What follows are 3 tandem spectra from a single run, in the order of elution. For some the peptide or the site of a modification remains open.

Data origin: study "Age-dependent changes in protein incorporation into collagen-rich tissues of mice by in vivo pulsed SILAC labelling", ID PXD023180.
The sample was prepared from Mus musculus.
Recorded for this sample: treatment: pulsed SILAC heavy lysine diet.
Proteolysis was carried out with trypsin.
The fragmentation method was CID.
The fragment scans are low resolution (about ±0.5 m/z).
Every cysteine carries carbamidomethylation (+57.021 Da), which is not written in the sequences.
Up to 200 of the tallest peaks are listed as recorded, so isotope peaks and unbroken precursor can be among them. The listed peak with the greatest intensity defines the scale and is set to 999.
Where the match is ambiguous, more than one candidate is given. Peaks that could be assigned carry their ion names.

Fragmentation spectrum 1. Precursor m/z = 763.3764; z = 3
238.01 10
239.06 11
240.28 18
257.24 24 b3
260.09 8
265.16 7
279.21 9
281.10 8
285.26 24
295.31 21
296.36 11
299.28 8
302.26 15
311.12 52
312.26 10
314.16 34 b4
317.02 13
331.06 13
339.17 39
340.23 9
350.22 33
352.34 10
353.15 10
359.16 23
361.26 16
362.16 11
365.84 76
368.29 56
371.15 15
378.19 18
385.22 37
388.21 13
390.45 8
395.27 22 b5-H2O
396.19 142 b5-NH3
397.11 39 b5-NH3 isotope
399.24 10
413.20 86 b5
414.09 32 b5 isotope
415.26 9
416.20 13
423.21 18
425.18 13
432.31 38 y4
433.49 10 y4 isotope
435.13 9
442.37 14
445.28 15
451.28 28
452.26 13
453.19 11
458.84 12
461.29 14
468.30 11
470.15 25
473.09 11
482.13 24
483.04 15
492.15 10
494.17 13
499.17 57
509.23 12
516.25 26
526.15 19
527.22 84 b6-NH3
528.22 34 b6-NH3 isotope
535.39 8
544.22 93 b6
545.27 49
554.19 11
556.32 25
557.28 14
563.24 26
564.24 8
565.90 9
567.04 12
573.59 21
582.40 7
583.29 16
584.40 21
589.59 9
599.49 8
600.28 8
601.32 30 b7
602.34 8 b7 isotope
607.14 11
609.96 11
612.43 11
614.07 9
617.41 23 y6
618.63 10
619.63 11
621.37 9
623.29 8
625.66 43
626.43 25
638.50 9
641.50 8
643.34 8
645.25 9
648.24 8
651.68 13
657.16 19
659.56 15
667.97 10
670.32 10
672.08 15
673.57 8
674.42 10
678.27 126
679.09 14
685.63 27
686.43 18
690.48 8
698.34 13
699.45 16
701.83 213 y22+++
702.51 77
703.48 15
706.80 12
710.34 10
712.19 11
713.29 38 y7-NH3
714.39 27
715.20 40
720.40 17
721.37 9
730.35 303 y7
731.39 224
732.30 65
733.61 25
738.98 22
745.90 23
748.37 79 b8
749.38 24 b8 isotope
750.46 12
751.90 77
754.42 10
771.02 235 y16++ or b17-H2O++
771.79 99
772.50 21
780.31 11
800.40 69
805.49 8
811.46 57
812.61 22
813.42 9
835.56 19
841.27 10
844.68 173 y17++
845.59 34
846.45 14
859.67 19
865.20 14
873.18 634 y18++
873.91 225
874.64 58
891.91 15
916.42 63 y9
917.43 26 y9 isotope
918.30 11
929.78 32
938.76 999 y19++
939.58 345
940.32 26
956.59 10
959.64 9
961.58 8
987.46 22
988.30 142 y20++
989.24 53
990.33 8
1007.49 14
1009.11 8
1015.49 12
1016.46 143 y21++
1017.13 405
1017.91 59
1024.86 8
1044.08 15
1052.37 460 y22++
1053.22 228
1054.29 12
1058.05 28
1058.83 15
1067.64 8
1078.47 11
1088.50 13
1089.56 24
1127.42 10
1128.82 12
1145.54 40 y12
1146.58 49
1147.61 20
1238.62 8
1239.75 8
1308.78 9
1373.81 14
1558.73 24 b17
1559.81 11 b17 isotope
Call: GQAGVMGFP[+15.9949]GPKGTAGEP[+15.9949]GKAGER (0.75)

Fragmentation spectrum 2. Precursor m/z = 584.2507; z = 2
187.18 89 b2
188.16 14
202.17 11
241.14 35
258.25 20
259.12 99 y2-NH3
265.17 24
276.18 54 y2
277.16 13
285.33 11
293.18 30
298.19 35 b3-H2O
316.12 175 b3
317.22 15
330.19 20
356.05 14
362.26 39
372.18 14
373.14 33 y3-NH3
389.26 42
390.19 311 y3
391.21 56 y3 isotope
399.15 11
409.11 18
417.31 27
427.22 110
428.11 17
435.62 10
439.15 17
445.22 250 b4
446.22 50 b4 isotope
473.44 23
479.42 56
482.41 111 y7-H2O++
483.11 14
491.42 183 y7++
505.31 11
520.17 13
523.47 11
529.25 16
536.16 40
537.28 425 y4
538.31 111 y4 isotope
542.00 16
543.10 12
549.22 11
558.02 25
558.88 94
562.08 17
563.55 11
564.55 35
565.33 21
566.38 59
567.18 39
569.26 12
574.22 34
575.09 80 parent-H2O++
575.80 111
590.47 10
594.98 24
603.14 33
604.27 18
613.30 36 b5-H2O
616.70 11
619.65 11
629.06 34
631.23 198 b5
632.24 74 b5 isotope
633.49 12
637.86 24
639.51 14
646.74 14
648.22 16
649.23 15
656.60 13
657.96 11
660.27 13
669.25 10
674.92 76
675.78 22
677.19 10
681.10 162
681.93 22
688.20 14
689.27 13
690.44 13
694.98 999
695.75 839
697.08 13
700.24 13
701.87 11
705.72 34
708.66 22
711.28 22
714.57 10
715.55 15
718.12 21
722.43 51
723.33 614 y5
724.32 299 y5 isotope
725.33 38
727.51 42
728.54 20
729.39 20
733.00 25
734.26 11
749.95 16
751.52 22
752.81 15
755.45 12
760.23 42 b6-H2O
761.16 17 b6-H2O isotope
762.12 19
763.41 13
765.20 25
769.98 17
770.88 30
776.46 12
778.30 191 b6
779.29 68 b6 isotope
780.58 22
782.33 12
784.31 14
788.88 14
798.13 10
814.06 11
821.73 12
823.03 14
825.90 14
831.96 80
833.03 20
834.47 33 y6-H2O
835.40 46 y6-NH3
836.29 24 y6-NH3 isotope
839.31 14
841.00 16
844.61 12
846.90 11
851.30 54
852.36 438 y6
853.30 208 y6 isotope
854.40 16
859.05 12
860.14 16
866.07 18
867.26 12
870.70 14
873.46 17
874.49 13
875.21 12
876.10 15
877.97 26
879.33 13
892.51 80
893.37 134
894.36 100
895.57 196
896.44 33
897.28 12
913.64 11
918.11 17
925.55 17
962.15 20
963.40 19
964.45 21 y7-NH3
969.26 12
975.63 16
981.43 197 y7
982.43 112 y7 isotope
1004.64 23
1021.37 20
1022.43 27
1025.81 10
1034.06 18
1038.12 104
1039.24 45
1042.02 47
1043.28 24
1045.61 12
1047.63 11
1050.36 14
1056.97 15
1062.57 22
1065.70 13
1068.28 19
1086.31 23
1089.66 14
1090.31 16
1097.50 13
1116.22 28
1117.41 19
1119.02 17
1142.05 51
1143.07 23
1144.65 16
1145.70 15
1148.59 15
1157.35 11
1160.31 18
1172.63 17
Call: DAEEWFNQ[+0.9840]K (0.98)
Mods: deamidation on Q8
Elemental formula: C52H70N12O19
Calculated mass: 1166.4880 Da
Matched intensity: 43%

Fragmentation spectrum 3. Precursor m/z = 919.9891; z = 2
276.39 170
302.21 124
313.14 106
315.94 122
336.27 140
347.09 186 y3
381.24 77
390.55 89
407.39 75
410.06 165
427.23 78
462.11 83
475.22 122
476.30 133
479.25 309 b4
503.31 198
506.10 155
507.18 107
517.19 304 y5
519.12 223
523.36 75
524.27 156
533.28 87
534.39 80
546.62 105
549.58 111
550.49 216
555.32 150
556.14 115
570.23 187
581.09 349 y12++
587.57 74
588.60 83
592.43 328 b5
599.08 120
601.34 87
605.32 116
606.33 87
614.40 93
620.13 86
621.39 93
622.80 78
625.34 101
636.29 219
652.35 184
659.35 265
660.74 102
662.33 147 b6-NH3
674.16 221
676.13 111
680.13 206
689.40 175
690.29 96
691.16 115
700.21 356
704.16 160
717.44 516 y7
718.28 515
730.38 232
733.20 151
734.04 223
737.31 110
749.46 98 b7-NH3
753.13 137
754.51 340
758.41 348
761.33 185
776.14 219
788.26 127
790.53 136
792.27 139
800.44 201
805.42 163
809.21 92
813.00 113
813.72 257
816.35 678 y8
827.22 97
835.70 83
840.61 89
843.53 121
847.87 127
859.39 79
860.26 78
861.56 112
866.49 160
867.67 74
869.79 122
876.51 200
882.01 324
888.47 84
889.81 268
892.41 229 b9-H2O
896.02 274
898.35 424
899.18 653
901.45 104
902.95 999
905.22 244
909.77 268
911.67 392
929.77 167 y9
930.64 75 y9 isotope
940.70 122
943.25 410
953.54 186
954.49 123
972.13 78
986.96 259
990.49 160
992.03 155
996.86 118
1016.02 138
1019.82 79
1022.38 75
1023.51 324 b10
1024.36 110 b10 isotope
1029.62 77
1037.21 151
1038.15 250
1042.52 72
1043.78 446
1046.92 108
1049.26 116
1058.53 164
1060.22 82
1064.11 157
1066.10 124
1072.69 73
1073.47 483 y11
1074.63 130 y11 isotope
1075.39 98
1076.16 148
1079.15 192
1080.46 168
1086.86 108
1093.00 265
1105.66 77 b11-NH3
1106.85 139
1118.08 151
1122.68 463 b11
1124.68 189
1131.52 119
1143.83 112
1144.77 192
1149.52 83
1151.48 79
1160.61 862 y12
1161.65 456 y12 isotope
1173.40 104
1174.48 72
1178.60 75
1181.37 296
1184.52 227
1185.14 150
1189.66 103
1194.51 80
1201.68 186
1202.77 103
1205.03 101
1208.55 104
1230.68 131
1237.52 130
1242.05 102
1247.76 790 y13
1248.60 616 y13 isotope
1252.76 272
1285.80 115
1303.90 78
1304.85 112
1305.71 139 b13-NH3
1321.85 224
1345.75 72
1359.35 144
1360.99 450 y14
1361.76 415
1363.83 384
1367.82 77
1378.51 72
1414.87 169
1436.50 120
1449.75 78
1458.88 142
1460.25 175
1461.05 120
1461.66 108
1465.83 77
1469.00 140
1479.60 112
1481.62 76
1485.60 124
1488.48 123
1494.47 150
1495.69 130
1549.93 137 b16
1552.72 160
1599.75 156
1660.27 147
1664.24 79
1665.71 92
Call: [+43.0058]-HAQVISSSGIVSLGIGDR (0.75)